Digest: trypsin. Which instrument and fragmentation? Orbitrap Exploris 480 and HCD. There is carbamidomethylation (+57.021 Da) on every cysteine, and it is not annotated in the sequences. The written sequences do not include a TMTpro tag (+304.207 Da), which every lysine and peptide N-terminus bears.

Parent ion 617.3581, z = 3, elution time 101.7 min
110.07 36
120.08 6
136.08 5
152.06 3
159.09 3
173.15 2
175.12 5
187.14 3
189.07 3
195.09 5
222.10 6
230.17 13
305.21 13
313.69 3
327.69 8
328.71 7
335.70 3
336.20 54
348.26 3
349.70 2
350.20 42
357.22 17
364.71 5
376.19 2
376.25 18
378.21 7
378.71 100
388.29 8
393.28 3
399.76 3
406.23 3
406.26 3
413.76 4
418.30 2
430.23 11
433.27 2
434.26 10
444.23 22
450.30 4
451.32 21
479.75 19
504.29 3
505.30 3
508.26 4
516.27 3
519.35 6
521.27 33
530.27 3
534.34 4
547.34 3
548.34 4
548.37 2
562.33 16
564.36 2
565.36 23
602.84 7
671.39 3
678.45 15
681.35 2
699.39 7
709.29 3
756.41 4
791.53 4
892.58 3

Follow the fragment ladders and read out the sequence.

Precursor at m/z 617.3581 and 3+, hence neutral mass 1849.052 Da.

y series, read from the C-terminus, beginning at water plus a proton (19.018):
y1 451.32: +432.30 = K(+304.21)
y2 565.36: +114.04 = N
y3 678.45: +113.09 = L/I
y4 791.53: +113.08 = L/I
y5 892.58: +101.05 = T
Gap between the last y ion and the whole peptide (MH+): 957.48 = an unread stretch

b series, read from the N-terminus, starting from a proton (1.007):
b1 376.25: +375.24 = A with the terminal +304.21
b2 562.33: +186.08 = W
b3 699.39: +137.06 = H
b4 756.41: +57.02 = G

Joining the ladders at b 756.41 and y 892.58: 202.08 = perhaps A + M, or D + S, or T + T (order unknown)

The steps fix AWHG[202.08 Da]TLLNK, where a mass stands for residues that they leave open. L = Leu or Ile.

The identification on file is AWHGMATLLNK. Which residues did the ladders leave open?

202.08 = MA (calculated 202.078)
Calculated mass 1849.053 Da; observed 1849.052 Da.

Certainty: 99%
Labelled peaks: y1 = 451.32; y2 = 565.36; y3 = 678.45; y4 = 791.53; y5 = 892.58; b1 = 376.25; b2 = 562.33; b3 = 699.39; b3++ = 350.20; b4 = 756.41; b4++ = 378.71; b5++ = 444.23; b6++ = 479.75; b7++ = 530.27; y2-NH3 = 548.34; b7-H2O++ = 521.27; a1 = 348.26; a2 = 534.34; a3 = 671.39; internal GM = 189.07; internal HG = 195.09; immonium H = 110.07; immonium W = 159.09; intact tag = 305.21